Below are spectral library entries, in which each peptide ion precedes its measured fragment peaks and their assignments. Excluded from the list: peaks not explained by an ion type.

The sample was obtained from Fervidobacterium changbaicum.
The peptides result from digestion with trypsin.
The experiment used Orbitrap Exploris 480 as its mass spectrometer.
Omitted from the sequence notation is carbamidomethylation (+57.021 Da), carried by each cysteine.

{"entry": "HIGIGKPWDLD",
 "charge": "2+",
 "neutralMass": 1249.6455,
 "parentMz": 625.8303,
 "peakList": [[223.155,100,"a2"],[251.150,48,"b2"],[290.160,8,"b3-H2O"],[308.172,10,"b3"],[399.166,19,"int(PWD)"],[645.290,33,"y5"],[830.401,10,"y7"],[1000.520,20,"y9"],[1004.534,8,"b9"]]}
Conf.: 0.99

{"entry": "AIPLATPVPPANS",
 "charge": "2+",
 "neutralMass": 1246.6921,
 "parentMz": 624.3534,
 "peakList": [[157.133,16,"a2"],[185.128,7,"b2"],[220.093,7,"y2"],[266.150,8,"int(PPA)"],[282.180,28,"b3"],[283.141,6,"int(PAN)"],[365.219,13,"int(VPPA)"],[380.195,11,"int(PPAN)"],[383.227,19,"int(PLAT)"],[388.182,10,"y4"],[467.225,8,"y5-H2O"],[468.210,17,"y5-NH3"],[480.279,10,"int(PLATP)"],[485.234,100,"y5"],[579.348,24,"int(PLATPV)"],[782.403,8,"y8"]]}
Conf.: 0.99

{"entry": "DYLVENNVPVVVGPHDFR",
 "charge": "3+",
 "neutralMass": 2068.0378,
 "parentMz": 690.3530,
 "peakList": [[120.081,39,"imm. F"],[136.076,16,"imm. Y"],[169.134,8,"int(VP-CO)"],[175.119,16,"y1"],[185.165,14,"int(LV-CO)"],[197.128,8,"int(VP)"],[201.123,10,"int(VE-CO)"],[213.160,7,"int(LV)"],[229.092,9,"int(NN)"],[229.119,7,"int(VE)"],[244.093,10,"int(EN)"],[251.102,64,"a2"],[279.097,63,"b2"],[296.196,10,"int(VPV)"],[322.186,19,"y2"],[328.161,8,"int(NNV)"],[340.125,11,"int(ENN-H2O)"],[358.137,13,"int(ENN)"],[392.180,28,"b3"],[457.206,10,"int(VENN)"],[561.807,22,"y10(2+)"],[671.330,10,"y5"],[728.350,25,"y6"],[827.417,15,"y7"],[926.482,18,"y8"],[1122.606,100,"y10"]]}
Conf.: 0.99

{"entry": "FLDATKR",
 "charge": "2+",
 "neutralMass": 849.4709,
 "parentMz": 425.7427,
 "peakList": [[120.081,100,"imm. F"],[158.092,3,"y1-NH3"],[175.119,33,"y1"],[233.165,52,"a2"],[261.160,8,"b2"],[295.668,5,"y5(2+)"],[352.209,8,"y6(2+)"],[376.185,4,"b3"],[404.261,6,"y3"],[475.298,27,"y4"],[572.316,3,"y5-H2O"],[573.301,6,"y5-NH3"],[590.325,83,"y5"],[703.408,22,"y6"]]}
Conf.: 0.98